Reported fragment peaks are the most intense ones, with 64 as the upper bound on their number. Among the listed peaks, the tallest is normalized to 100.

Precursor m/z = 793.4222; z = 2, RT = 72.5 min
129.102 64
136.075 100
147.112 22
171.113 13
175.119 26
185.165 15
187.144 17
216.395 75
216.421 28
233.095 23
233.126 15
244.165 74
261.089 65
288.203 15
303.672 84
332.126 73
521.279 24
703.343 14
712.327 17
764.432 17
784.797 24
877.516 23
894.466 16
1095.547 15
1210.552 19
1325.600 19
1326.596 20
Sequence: MEAYTLINGVHIPK
Match confidence: probable
Elemental formula: C72H116N18O20S; Calculated monoisotopic mass: 1584.8334 Da; Mass error: -2.2 ppm; Intensity explained: 50%; Bond coverage: 6 of 13; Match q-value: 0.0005; Species: Streptococcus mutans; Observed mass: 1584.830 Da; Stretches of unproven order: M1-E2, Y4-L6, N8-I12
Fragment matches: {"136.075": "Imm-Y", "244.165": "y2", "332.126": "b3", "261.089": "b2", "129.102": "y1-H2O", "877.516": "y8", "233.095": "a2", "147.112": "y1", "764.432": "y7"}

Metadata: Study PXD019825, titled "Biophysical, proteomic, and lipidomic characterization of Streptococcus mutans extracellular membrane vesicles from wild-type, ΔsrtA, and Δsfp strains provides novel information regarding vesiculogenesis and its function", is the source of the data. The sample was obtained from Streptococcus mutans serotype C. The sample: material: cytoplasmic membrane; medium: Terleckyj defined medium; genotype: wild type. Digest: trypsin. Spectra were acquired on Q Exactive HF.